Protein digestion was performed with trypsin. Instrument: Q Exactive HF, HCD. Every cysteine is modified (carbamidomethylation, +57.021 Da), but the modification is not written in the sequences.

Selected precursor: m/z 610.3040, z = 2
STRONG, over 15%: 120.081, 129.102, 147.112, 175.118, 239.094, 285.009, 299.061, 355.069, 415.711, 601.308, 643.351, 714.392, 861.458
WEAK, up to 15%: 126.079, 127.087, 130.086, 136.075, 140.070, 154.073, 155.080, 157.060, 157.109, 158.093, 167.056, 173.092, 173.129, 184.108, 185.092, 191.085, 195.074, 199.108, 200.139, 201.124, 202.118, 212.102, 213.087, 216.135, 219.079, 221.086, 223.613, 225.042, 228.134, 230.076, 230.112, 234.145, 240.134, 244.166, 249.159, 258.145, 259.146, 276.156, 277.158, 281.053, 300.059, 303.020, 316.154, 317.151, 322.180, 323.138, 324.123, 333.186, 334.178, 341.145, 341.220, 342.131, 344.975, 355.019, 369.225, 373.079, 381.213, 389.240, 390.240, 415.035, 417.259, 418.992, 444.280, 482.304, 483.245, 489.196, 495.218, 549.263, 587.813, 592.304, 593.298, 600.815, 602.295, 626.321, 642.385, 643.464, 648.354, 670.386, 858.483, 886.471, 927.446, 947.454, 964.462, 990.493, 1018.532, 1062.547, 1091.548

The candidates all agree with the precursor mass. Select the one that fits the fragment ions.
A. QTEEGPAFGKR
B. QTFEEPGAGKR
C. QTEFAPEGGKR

Result: C, QTEFAPEGGKR.

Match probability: 0.99
Peak identities: 643.351 [y_6], 175.118 [y_1], 601.308 [p-H2O 2+], 120.081 [immonium F], 714.392 [y_7], 861.458 [y_8], 212.102 [b_2-H2O], 990.493 [y_9], 230.112 [b_2], 417.259 [y_4], 342.131 [b_3-NH3], 322.180 [y_6 2+], 158.093 [y_1-NH3], 213.087 [b_2-NH3], 157.109 [y_1-H2O], 341.145 [b_3-H2O], 1091.548 [y_10], 489.196 [b_4-NH3], 626.321 [y_6-NH3], 202.118 [a_2]